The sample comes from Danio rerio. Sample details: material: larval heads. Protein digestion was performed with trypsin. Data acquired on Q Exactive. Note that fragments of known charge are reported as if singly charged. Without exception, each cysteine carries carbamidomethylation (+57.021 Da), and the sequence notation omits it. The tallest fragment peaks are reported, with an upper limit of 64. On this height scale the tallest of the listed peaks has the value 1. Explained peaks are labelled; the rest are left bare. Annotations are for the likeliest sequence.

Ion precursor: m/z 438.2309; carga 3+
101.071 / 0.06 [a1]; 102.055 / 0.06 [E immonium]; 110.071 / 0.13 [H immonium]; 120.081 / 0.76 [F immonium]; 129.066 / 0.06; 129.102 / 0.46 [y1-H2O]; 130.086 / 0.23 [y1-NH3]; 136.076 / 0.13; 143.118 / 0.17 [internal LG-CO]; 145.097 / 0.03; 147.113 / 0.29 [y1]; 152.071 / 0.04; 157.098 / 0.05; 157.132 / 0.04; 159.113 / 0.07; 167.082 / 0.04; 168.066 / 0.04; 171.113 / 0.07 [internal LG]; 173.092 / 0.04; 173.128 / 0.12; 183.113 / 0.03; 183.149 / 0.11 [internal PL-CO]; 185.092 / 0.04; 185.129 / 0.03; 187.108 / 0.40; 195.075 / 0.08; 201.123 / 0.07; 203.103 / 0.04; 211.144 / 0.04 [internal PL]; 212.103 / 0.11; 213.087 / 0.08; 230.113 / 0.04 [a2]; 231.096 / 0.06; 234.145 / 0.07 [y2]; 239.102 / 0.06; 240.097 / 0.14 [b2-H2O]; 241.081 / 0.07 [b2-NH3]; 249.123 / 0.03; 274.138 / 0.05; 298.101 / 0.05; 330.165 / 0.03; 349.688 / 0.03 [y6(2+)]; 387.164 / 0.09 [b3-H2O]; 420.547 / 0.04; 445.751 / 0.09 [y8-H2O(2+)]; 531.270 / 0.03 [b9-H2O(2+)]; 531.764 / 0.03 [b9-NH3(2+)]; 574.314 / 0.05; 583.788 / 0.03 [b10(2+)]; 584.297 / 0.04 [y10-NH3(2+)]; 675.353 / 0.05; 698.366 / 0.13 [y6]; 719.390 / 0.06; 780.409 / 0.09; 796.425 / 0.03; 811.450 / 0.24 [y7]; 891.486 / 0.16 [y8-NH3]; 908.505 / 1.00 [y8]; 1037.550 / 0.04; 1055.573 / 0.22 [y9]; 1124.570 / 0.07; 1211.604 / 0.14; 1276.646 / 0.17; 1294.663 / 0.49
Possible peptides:
- QEFPLGRHNSK (0.99)
Molecular formula: C57H89N19O17 | Precursor mass error: +1.9 ppm | Explained intensity: 61% | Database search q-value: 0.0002 | From protein: Matrilin-1 (matn1, A5WWJ4) | Stretches of unproven order: Q1-E2, G6-N9